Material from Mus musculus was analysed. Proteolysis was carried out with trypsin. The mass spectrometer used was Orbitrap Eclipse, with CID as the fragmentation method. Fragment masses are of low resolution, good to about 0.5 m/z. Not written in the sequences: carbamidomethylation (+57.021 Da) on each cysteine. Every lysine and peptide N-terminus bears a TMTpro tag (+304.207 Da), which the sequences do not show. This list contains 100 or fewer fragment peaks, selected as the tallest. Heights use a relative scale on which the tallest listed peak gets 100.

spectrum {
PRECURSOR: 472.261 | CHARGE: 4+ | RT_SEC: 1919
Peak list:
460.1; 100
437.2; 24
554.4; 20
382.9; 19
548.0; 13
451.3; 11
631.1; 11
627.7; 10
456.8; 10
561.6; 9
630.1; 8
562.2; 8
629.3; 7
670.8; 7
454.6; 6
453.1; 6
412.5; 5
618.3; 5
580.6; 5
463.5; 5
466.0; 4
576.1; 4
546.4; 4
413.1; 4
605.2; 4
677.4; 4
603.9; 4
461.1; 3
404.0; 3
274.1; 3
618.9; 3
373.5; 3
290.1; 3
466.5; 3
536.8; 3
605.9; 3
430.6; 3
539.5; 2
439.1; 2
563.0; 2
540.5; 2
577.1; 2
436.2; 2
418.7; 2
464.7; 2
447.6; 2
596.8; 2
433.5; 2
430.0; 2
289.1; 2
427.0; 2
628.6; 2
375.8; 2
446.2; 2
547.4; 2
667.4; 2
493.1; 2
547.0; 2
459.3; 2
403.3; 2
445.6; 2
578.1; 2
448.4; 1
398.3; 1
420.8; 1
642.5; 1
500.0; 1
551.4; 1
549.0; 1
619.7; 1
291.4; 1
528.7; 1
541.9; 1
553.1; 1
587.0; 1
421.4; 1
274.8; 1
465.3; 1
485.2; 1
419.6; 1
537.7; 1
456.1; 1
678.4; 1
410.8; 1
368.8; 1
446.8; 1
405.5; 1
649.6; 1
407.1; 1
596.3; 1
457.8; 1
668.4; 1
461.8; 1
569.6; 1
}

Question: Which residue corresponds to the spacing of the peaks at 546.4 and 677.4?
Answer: The residue matching the gap of 131.0 is methionine (M), residue mass 131.0.

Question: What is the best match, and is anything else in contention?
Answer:
- QLMHNGHPSEK (99%)

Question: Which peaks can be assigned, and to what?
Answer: y4++ at 382.9, y1 or y5++ at 451.3, b7++ or y2-H2O at 562.2, b2 at 546.4, b3 at 677.4, b3 isotope at 678.4

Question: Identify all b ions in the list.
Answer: b2 and b3.